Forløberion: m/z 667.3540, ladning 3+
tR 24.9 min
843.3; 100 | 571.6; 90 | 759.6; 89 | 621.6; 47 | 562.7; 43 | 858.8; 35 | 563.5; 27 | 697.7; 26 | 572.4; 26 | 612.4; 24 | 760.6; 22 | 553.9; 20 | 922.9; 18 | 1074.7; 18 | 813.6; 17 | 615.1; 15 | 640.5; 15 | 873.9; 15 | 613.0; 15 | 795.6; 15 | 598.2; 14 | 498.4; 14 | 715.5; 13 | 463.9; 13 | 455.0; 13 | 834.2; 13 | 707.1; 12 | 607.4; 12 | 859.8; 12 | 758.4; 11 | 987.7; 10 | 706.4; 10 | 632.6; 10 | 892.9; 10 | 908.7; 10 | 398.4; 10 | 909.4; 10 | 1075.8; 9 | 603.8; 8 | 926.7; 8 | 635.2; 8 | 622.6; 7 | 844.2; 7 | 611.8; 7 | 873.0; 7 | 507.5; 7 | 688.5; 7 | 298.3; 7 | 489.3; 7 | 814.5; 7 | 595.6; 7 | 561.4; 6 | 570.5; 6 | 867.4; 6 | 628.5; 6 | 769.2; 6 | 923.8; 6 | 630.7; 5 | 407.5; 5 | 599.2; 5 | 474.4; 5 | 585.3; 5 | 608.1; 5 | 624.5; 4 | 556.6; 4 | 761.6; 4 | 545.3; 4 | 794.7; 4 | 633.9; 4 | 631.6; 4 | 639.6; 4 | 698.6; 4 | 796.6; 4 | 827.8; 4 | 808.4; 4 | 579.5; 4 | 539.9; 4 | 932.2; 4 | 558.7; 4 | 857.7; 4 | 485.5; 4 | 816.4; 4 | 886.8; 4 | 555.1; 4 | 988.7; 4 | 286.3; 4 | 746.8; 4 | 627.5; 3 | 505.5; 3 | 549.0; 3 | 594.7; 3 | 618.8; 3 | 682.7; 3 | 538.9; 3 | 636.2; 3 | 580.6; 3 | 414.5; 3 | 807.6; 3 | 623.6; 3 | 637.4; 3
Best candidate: ESVPR(+10)PHLSEVTSPFAAR(+10) (99%)
Mods: a heavy SILAC label on R5 and a heavy SILAC label on R18; Elemental formula: C75[13C]12H138N18[15N]8O27; Error: +0.6 ppm; Backbone bonds with an ion: 10 of 17; Source protein: MORC family CW-type zinc finger protein 3 (Morc3, F7BJB9); Residues: 509-526; Organism: Mus musculus; Precursor neutral mass: 1999.040 Da; Order not fixed by the main ion series: E1-S2, P4-R5, P6-H7, T12-S13, F15-R18
Matched peaks: 298.3 (b3-H2O), 463.9 (b8(2+)), 474.4 (y4), 498.4 (b9-H2O(2+)), 562.7 (y15(3+)), 571.6 (y5), 572.4 (y5 isotope), 579.5 (b5), 621.6 (b11(2+)), 640.5 (y6-H2O), 715.5 (b13(2+)), 759.6 (y7), 760.6 (y7 isotope), 795.6 (b7-H2O), 813.6 (b7), 814.5 (b7 isotope), 834.2 (y15-H2O(2+)), 843.3 (y15(2+)), 858.8 (y8), 859.8 (y8 isotope), 892.9 (y16(2+)), 908.7 (b17(2+) or b8-H2O), 926.7 (b8), 987.7 (y9), 988.7 (y9 isotope), 1074.7 (y10), 1075.8 (y10 isotope)

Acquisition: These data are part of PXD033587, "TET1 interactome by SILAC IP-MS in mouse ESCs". The sample under study is from Mus musculus. FLAG immunoprecipitation, SDS elution, SDS-PAGE with 5-7 gel slices per lane, trypsin digestion; nano reverse-phase C18 LC, LTQ-Orbitrap Velos with CID; SILAC light versus heavy (Lys6 or Lys8/Arg10) label swap. The sample: material: embryonic stem cells; silac mix: empty vector IP (light) vs Tet1 FLAG IP (heavy). Protein cleavage by trypsin. The peptide ions were fragmented by CID; the mass spectrometer was LTQ Orbitrap Velos. Fragment tolerance: 0.5 m/z.